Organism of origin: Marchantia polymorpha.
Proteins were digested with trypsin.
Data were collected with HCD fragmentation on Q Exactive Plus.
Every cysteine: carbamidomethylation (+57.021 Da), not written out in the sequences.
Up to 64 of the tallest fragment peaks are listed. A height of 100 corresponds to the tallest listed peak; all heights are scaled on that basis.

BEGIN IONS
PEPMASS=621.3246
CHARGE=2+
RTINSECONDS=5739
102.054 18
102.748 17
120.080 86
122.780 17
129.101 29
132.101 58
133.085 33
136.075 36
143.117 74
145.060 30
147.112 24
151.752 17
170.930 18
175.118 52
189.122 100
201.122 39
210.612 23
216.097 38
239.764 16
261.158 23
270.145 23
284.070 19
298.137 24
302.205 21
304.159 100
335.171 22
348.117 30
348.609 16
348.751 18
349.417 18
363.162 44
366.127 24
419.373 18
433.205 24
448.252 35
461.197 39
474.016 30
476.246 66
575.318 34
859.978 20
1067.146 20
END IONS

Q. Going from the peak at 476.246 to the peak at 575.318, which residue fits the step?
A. The difference is 99.072, which corresponds to valine (V), residue mass 99.068.

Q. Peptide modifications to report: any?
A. No, none to report.

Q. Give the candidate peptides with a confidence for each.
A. SGAFLVYDSIGL - confident

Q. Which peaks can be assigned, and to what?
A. 120.080: immonium F | 132.101: y1 | 136.075: immonium Y | 145.060: b2 | 189.122: y2 | 216.097: b3 | 302.205: y3 | 335.171: a4 | 348.117: internal-YDS-H2O | 363.162: b4 | 366.127: internal-YDS | 448.252: a5 | 476.246: b5 | 575.318: b6

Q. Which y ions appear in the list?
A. y1, y2 and y3.

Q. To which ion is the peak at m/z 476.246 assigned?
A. What appears at m/z 476.246 is b5, namely the first 5 residues (SGAFL), charge 1+.